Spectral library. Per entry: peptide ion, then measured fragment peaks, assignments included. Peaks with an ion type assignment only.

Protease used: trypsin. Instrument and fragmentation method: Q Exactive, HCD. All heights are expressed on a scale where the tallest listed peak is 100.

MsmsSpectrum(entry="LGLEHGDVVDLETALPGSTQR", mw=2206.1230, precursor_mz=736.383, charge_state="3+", peakList=[(110.072, 2, "Imm-H"), (155.081, 2, "internal PG"), (173.092, 3, "internal TA"), (175.119, 4, "y1"), (201.123, 4, "internal DL-CO"), (215.102, 2, "internal DV"), (229.118, 4, "internal DL"), (243.134, 3, "internal LE"), (303.176, 2, "y2"), (314.164, 2, "y6-H2O²⁺"), (323.169, 18, "y6²⁺"), (358.160, 1, "internal DLE"), (379.713, 2, "y7²⁺"), (404.224, 2, "y3"), (491.255, 2, "y4"), (518.257, 12, "b10²⁺"), (548.277, 10, "y5"), (550.294, 3, "b5"), (574.798, 3, "b11²⁺"), (627.319, 3, "y6-H2O"), (628.306, 5, "y6-NH3"), (639.317, 2, "b12²⁺"), (645.330, 100, "y6"), (680.839, 7, "b13-H2O²⁺"), (689.837, 2, "b13²⁺"), (722.344, 3, "b7"), (758.415, 16, "y7"), (821.415, 8, "b8"), (829.451, 10, "y8"), (920.482, 9, "b9"), (930.497, 8, "y9"), (1017.486, 2, "b10-H2O"), (1035.508, 26, "b10"), (1059.534, 2, "y10"), (1148.587, 9, "b11"), (1277.643, 3, "b12"), (1360.657, 2, "b13-H2O"), (1431.722, 2, "b14-H2O"), (1449.707, 2, "b14")])
Match confidence: confident, 99%

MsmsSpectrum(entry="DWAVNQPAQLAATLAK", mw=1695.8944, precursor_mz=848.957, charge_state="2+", peakList=[(129.102, 5, "y1-H2O"), (143.118, 6, "internal AV-CO"), (147.113, 5, "y1"), (159.091, 10, "Imm-W"), (171.113, 6, "internal AV"), (214.118, 6, "internal VN"), (218.149, 11, "y2"), (243.109, 18, "internal NQ"), (258.123, 5, "internal WA"), (274.118, 32, "a2"), (284.102, 11, "b2-H2O"), (285.155, 6, "internal AVN"), (297.155, 19, "internal QPA"), (302.113, 99, "b2"), (331.233, 6, "y3"), (342.177, 6, "internal VNQ"), (373.150, 100, "b3"), (410.240, 8, "internal PAQL"), (432.282, 12, "y4"), (472.219, 13, "b4"), (481.278, 10, "internal PAQLA"), (492.295, 6, "y10²⁺"), (503.318, 14, "y5"), (547.322, 4, "y11-H2O²⁺"), (552.314, 10, "internal PAQLAA"), (569.235, 4, "b5-NH3"), (574.354, 18, "y6"), (586.259, 4, "b5"), (687.441, 13, "y7"), (697.290, 4, "b6-NH3"), (714.317, 8, "b6"), (815.495, 6, "y8"), (886.532, 6, "y9"), (965.569, 4, "y10-H2O"), (983.585, 89, "y10"), (1093.631, 4, "y11-H2O"), (1094.617, 10, "y11-NH3"), (1111.639, 5, "y11"), (1208.658, 5, "y12-NH3"), (1225.690, 24, "y12"), (1324.751, 5, "y13"), (1325.748, 5, "y13 iso1")])
Match confidence: confident, 99%

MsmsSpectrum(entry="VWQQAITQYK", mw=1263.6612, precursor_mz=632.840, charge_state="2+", peakList=[(129.102, 59, "y1-H2O"), (130.086, 25, "y1-NH3"), (136.075, 32, "Imm-Y"), (147.113, 69, "y1"), (159.091, 56, "Imm-W"), (258.160, 83, "a2"), (286.154, 86, "b2"), (310.176, 53, "y2"), (328.162, 14, "internal QQA"), (414.218, 14, "b3"), (421.207, 21, "y3-NH3"), (481.264, 29, "y8-H2O²⁺"), (481.757, 23, "y8-NH3²⁺"), (539.282, 100, "y4"), (652.361, 41, "y5"), (723.399, 62, "y6"), (833.450, 14, "y7-H2O"), (851.458, 36, "y7"), (962.497, 68, "y8-NH3"), (979.523, 38, "y8")])
Match confidence: confident, 99%

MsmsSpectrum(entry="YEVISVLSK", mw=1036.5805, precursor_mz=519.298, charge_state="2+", peakList=[(129.102, 5, "y1-H2O"), (130.086, 3, "y1-NH3"), (136.075, 100, "Imm-Y"), (147.112, 5, "y1"), (159.112, 2, "internal SV-CO"), (185.164, 5, "internal VI-CO"), (187.107, 2, "internal SV"), (201.122, 5, "internal IS"), (213.159, 6, "internal VI"), (216.133, 2, "y2-H2O"), (229.119, 2, "internal EV"), (234.144, 16, "y2"), (265.118, 59, "a2"), (282.180, 13, "internal VIS-H2O"), (293.112, 42, "b2"), (300.191, 12, "internal VIS"), (329.217, 1, "y3-H2O"), (347.228, 17, "y3"), (387.224, 2, "internal SVLS"), (392.181, 6, "b3"), (399.260, 6, "internal VISV"), (413.276, 3, "internal ISVL"), (446.299, 5, "y4"), (510.291, 2, "precursor-H2O²⁺"), (533.329, 18, "y5"), (646.411, 17, "y6"), (727.465, 1, "y7-H2O"), (745.480, 22, "y7"), (856.516, 3, "y8-H2O"), (874.518, 5, "y8")])
Match confidence: confident, 99%